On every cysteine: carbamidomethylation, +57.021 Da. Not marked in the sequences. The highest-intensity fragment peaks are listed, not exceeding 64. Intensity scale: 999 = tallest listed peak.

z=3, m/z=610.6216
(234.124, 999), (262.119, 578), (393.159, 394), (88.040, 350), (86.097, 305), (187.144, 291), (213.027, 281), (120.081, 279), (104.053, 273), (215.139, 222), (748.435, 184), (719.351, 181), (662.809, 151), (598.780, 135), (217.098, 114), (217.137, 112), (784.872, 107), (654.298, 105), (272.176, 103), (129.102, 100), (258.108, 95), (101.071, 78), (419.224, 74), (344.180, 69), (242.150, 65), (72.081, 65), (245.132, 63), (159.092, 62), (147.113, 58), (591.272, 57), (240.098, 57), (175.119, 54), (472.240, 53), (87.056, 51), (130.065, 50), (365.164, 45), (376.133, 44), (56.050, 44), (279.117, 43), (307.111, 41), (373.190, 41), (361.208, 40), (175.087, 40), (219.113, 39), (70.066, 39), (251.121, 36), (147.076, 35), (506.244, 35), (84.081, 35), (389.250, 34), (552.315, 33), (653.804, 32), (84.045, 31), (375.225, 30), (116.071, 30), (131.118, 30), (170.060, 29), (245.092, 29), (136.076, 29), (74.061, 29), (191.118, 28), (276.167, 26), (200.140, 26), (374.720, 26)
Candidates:
1. NFMIQGGDFTKGDGTGGK (confidence 0.90)
PTMs: none; Formula: C78H120N22O27S; Theoretical neutral mass: 1828.8414 Da; Precursor error: +0.9 ppm; Bonds covered: 7 of 17; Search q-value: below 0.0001; From protein: Peptidyl-prolyl cis-trans isomerase (CNAG_03486, J9VTG3); Residues: 106-123
Fragment annotation:
74.061 → y(1)++
84.045 → Imm-Q-NH3
84.081 → Imm-K-NH3
86.097 → Imm-L/I
87.056 → a(1)
88.040 → Imm-D
101.071 → Imm-Q
104.053 → Imm-M
120.081 → Imm-F
129.102 → y(1)-H2O
147.113 → y(1)
217.137 → internal-MI-CO
234.124 → a(2)
242.150 → internal-IQ
245.092 → b(2)-NH3
245.132 → internal-MI
251.121 → internal-FM-CO
262.119 → b(2)
279.117 → internal-FM
365.164 → a(3)
373.190 → internal-MIQ
376.133 → b(3)-NH3
393.159 → b(3)
419.224 → y(5)
506.244 → b(4)
591.272 → y(7)
598.780 → y(13)++
653.804 → y(14)-H2O++
654.298 → y(14)-NH3++
662.809 → y(14)++
719.351 → y(15)++
784.872 → y(16)++
Probably co-isolated: TLEQPVYLTR (2+), giving y(1) 175.119, b(2) 215.139, y(2) 276.167, b(3) 344.180, y(3) 389.250, b(4) 472.240, y(4) 552.315, y(6) 748.435

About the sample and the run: The sample comes from Cryptococcus neoformans VNI. The protease used was trypsin. Instrument | Q Exactive HF.